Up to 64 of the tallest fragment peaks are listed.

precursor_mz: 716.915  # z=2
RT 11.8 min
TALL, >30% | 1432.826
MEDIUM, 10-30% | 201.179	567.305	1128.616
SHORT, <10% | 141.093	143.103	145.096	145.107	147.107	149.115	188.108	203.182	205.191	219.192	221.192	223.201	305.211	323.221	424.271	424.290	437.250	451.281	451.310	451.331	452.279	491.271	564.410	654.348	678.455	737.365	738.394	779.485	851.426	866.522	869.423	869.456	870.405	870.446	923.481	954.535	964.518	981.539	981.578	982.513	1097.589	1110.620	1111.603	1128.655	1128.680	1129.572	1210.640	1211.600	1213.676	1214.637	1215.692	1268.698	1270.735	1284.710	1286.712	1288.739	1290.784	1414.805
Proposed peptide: [iTRAQ8plex]-FDSTNIK[iTRAQ8plex]
Certainty: secure, 99%
Formula: C50[13C]14H105N15[15N]2O19 | Calculated mass: 1431.8183 Da | Share of listed intensity explained: 58% | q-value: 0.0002 | Source protein: Agglutinin (Ahy_B09g099017, A0A444XSM6) | Protein positions: 37-43 | Order not shown by the fragments: none
Assigned peaks: 1432.826 [precursor+], 567.305 [b2+], 866.522 [y5+], 982.513 [b6+], 451.310 [y1+], 452.279 [b1+], 981.539 [y6+], 869.423 [b5+], 305.211 [cleaved tag], 654.348 [b3+], 564.410 [y2+], 737.365 [b4-H2O+], 678.455 [y3+], 424.290 [a1+], 964.518 [b6-H2O+], 851.426 [b5-H2O+], 491.271 [y6++], 779.485 [y4+]

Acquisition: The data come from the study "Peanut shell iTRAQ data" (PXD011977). Sampled organism(s): Arachis hypogaea. Recorded for this sample: run type: fraction series; material: shell; extract: high-pH reversed-phase peptide fraction; itraq channels: mixed treatment conditions. Protein digestion was performed with trypsin. Analysis was carried out on TripleTOF 5600.